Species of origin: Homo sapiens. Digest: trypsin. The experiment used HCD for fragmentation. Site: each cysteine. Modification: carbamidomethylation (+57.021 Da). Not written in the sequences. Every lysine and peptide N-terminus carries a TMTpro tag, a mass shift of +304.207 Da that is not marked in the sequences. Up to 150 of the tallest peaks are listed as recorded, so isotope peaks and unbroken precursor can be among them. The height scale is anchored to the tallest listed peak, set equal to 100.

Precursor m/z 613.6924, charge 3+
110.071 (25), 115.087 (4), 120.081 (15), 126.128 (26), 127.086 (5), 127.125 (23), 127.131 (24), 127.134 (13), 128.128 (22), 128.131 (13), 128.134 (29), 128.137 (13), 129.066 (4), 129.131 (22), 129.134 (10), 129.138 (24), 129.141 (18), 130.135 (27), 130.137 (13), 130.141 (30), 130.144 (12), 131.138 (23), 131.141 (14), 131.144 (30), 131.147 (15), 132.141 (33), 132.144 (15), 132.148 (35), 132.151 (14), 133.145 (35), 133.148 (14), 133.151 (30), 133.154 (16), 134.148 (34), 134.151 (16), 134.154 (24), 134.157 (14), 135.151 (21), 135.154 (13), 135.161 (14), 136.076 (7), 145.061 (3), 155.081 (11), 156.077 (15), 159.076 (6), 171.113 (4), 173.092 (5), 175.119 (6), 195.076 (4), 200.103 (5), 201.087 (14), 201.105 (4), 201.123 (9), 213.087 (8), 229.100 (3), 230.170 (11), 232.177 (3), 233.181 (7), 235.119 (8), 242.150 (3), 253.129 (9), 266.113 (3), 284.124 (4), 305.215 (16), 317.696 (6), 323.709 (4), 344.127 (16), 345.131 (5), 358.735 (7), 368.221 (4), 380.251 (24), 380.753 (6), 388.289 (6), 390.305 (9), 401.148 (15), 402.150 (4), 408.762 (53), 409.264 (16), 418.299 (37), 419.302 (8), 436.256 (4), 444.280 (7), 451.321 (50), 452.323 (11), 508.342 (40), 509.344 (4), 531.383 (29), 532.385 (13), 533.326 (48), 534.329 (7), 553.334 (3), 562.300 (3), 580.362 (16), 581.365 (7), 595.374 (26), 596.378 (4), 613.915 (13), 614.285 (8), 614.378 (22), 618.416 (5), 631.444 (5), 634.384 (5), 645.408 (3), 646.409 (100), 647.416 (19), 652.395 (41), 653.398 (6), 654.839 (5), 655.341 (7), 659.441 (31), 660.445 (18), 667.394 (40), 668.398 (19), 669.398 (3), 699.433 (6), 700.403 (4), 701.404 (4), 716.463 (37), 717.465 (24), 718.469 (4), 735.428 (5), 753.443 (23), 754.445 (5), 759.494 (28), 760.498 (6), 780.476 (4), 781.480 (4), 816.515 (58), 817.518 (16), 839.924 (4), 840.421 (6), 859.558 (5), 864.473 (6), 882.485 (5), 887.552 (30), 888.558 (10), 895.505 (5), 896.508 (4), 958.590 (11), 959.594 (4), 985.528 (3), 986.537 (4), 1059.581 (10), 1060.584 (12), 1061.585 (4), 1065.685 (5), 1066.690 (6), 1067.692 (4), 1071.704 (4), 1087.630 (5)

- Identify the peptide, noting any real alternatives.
  1. LLQGPMDISEK (confident)

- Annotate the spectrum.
  451.321: y(1) | 580.362: y(2) | 667.394: y(3) | 780.476: y(4) | 895.505: y(5) | 562.300: y(7)^2 | 654.839: y(9)^2 | 418.299: b(1) | 531.383: b(2) | 659.441: b(3) | 716.463: b(4) | 1059.581: b(7) | 699.433: b(4)-17 | 390.305: a(1) | 631.444: a(3) | 344.127: int PMD | 401.148: int GPMD | 305.215: intact tag | 126.128: reporter | 127.125: reporter | 127.131: reporter | 127.134: reporter | 128.128: reporter | 128.131: reporter | 128.134: reporter | 128.137: reporter | 129.131: reporter | 129.134: reporter | 129.138: reporter | 129.141: reporter | 130.135: reporter | 130.137: reporter | 130.141: reporter | 130.144: reporter | 131.138: reporter | 131.141: reporter | 131.144: reporter | 131.147: reporter | 132.141: reporter | 132.144: reporter | 132.148: reporter | 132.151: reporter | 133.145: reporter | 133.148: reporter | 133.151: reporter | 133.154: reporter | 134.148: reporter | 134.151: reporter | 134.154: reporter | 134.157: reporter | 135.151: reporter | 135.154: reporter | 135.161: reporter | 345.131: int PMD 13C | 402.150: int GPMD 13C | 419.302: b(1) 13C | 452.323: y(1) 13C | 532.385: b(2) 13C | 581.365: y(2) 13C | 655.341: y(9)^2 13C | 660.445: b(3) 13C | 668.398: y(3) 13C | 669.398: y(3) 13C2 | 717.465: b(4) 13C | 718.469: b(4) 13C2 | 781.480: y(4) 13C | 896.508: y(5) 13C | 1060.584: b(7) 13C | 1061.585: b(7) 13C2

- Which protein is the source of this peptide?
  tRNA endonuclease ANKZF1 (ANKZF1, Q9H8Y5), residues 61 to 71.

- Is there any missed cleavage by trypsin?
  None were missed.

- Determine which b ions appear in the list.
  b1, b2, b3, b4 and b7.

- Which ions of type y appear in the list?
  y1, y2, y3, y4, y5, y7 and y9.